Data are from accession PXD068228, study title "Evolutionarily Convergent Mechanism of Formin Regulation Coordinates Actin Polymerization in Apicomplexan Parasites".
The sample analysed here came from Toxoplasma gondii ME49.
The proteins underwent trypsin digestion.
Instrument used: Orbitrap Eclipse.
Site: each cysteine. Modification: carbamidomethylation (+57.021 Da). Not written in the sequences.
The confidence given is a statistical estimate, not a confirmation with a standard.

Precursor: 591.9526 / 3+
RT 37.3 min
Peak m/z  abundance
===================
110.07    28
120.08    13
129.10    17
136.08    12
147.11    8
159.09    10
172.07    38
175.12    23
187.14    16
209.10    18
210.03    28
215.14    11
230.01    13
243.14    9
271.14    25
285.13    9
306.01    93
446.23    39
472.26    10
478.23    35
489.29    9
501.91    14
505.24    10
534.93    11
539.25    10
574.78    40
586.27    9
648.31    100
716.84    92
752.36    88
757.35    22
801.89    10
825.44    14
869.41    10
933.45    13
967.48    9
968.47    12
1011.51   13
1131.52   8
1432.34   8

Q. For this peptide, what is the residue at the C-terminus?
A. R = arginine.

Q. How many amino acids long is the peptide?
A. The peptide has 16 residues.

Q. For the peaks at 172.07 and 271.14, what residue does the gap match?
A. gap=99.07; residue=valine (V); residue mass=99.07

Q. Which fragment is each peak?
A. 648.31 y(11)++ | 716.84 y(12)++ | 752.36 y(13)++ | 574.78 y(10)++ | 446.23 y(7)++ | 172.07 b(2) | 110.07 immonium H | 271.14 b(3) | 175.12 y(1) | 209.10 internal AH | 501.91 y(13)+++ | 120.08 immonium F | 534.93 y(14)+++ | 801.89 y(14)++ | 159.09 immonium W | 539.25 y(9)++ | 472.26 y(4)-NH3 | 489.29 y(4) | 586.27 precursor-NH3+++ | 243.14 a(3) | 285.13 internal HF | 1131.52 y(10)-NH3

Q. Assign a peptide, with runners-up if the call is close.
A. GNVAHFAADSWEASRR (0.99)